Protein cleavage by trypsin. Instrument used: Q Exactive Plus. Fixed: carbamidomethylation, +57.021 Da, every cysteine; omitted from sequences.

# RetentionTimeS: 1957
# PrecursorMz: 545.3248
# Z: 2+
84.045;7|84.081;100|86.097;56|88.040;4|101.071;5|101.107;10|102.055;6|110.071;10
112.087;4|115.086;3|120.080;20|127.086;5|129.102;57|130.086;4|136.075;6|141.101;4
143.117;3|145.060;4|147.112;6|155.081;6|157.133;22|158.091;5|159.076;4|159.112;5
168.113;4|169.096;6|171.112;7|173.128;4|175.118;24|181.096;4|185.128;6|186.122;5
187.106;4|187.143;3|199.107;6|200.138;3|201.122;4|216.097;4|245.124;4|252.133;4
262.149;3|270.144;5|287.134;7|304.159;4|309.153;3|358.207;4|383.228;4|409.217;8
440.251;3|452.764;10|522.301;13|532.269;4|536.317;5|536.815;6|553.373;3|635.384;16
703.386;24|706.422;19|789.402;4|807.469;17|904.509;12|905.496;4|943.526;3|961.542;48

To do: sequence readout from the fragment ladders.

With a charge of 2+, the precursor at m/z 545.3248 amounts to 1088.635 Da as a neutral molecule.

y ladder as read from the C-terminus, with water plus a proton (19.018) as the base:
y1 175.118: +156.100 = R
y2 262.149: +87.031 = S
y3 409.217: +147.068 = F
y4 522.301: +113.084 = L/I
y5 635.384: +113.083 = L/I
y6 706.422: +71.038 = A
y7 807.469: +101.047 = T
y9 961.542: +154.073 = a gap that may be G + P (this step gives no order)
MH+ exceeds the last y ion by 128.10, corresponding to K

Result: K<154.073>TALLFSR, incomplete where a mass is shown. Read L as L or I.

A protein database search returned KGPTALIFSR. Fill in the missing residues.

154.073 = GP (calculated 154.074)
The whole peptide comes to 1088.634 Da, against 1088.635 measured.

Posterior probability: 99%
Matched peaks: 84.081 immonium K-NH3, 86.097 immonium L/I, 101.107 a1, 112.087 immonium R-NH3, 120.080 immonium F, 127.086 int(GP-CO), 155.081 int(GP), 157.133 int(AL-CO), 158.091 y1-NH3, 168.113 b2-H2O, 169.096 b2-NH3, 171.112 int(PT-CO), 175.118 y1, 181.096 int(PT-H2O), 185.128 int(AL), 186.122 b2, 199.107 int(PT), 245.124 y2-NH3, 252.133 int(PTA-H2O), 262.149 y2, 270.144 int(PTA), 383.228 int(PTAL), 409.217 y3, 452.764 y8++, 522.301 y4, 536.317 prec-H2O++, 536.815 prec-H2O++ M+1, 635.384 y5, 706.422 y6, 807.469 y7, 943.526 y9-H2O, 961.542 y9